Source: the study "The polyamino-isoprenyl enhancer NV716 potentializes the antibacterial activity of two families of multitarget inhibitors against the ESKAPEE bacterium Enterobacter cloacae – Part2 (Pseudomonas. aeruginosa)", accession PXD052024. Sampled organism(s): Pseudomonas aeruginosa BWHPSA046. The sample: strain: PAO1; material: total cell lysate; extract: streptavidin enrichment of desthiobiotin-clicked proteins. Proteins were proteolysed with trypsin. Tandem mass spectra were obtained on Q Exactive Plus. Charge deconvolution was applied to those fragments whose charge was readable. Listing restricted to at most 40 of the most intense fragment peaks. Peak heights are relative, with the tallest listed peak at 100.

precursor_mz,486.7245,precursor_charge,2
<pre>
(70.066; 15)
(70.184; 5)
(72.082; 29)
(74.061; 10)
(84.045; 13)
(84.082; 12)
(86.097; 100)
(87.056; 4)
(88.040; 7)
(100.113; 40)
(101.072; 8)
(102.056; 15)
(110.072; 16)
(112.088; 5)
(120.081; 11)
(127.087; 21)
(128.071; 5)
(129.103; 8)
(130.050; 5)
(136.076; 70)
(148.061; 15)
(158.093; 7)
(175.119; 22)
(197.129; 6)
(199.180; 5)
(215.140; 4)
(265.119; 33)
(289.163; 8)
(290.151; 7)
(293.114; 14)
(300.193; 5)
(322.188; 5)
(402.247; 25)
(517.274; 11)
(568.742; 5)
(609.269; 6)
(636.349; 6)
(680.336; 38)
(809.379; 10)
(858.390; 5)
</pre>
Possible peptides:
#1 YEYDLGGR | high
Modifications: none
Molecular formula: C43H61N11O15
Calculated monoisotopic mass: 971.4349 Da
Precursor error: -0.4 ppm
Intensity explained: 59%
Backbone bonds with an ion: 6 of 7
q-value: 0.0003
Source protein: Toxin protein Tse5 (tse5, Q9I0F4)
Protein positions: 840-847
Neutral mass: 971.434 Da
Stretches of unproven order: none
Annotation: 84.045 (E-H2O immonium); 86.097 (L/I immonium); 88.040 (D immonium); 102.056 (E immonium); 112.088 (R-NH3 immonium); 136.076 (Y immonium); 158.093 (y1-NH3); 175.119 (y1); 265.119 (a2); 289.163 (y3); 293.114 (b2); 402.247 (y4); 517.274 (y5); 680.336 (y6); 809.379 (y7)